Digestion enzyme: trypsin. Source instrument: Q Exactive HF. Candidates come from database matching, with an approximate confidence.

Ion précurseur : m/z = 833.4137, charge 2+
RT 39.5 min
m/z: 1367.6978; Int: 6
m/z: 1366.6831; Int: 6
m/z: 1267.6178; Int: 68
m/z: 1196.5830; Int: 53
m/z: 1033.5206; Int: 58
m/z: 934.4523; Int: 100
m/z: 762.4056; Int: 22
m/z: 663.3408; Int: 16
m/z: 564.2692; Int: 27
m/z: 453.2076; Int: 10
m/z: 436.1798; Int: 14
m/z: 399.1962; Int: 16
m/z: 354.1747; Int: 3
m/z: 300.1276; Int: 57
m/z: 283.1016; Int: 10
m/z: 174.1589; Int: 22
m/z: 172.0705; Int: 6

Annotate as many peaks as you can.
y6 = 564.2692 | y7 +V = 663.3408 | y8 +V = 762.4056 | y10 +GD = 934.4523 | y11 +V = 1033.5206 | y12 +Y = 1196.5830 | y13 +A = 1267.6178 | y14 +V = 1366.6831 | b2 +GN = 172.0705 | b3 +Q = 300.1276 | b4 +V = 399.1962 | b3-NH3 = 283.1016 | b5-NH3 = 453.2076 | y14 13C = 1367.6978

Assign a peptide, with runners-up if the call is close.
GNQVAYVGDVVGTGSSR (99%)